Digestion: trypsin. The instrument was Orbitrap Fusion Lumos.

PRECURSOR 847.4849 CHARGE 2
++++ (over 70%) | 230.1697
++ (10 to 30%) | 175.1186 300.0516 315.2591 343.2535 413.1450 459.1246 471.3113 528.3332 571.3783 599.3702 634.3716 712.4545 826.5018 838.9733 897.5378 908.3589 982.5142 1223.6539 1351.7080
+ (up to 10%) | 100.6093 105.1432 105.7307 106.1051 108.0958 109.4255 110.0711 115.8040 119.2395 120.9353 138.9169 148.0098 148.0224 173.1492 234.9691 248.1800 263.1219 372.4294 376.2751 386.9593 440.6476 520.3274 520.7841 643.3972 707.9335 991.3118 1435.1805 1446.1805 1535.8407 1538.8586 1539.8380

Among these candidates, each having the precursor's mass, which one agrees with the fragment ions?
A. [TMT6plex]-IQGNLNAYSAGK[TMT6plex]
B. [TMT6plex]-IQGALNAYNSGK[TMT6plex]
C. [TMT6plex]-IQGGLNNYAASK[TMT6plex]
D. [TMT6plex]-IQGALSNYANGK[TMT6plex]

Best fit: B

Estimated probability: 0.99
Marked peaks:
230.1697 → cleaved tag
315.2591 → a1
343.2535 → b1
376.2751 → y1
471.3113 → b2
520.3274 → y3
528.3332 → b3
571.3783 → a4
599.3702 → b4
634.3716 → y4
712.4545 → b5
826.5018 → b6
838.9733 → prec-NH3 2+
897.5378 → b7
982.5142 → y7
1223.6539 → y10
1351.7080 → y11